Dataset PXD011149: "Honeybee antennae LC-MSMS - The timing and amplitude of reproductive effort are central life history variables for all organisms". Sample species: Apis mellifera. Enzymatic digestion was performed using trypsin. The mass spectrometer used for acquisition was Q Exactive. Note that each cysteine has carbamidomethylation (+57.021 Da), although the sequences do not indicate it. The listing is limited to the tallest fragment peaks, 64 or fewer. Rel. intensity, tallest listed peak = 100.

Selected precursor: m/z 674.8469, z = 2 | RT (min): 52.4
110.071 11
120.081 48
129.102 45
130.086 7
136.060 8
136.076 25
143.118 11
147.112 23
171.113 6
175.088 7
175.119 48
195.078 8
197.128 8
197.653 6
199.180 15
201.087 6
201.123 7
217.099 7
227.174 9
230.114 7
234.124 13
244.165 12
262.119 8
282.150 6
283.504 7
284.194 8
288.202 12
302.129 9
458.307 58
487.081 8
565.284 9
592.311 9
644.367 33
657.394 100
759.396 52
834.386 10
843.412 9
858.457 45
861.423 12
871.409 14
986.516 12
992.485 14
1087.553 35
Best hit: NFTQVDADLGLR [99%]
Molecular formula: C58H93N17O20
Mass error: +0.7 ppm
Matched intensity: 49%
Backbone bonds with an ion: 8 of 11
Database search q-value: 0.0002
Peak identities:
y1: 175.119
y2: 288.202
y4: 458.307
y6: 644.367
y7: 759.396
y8: 858.457
y9: 986.516
y10: 1087.553
b2: 262.119
a2: 234.124
int(LG-CO): 143.118
int(LG): 171.113
int(TQ): 230.114
int(LGL): 284.194
Imm-F: 120.081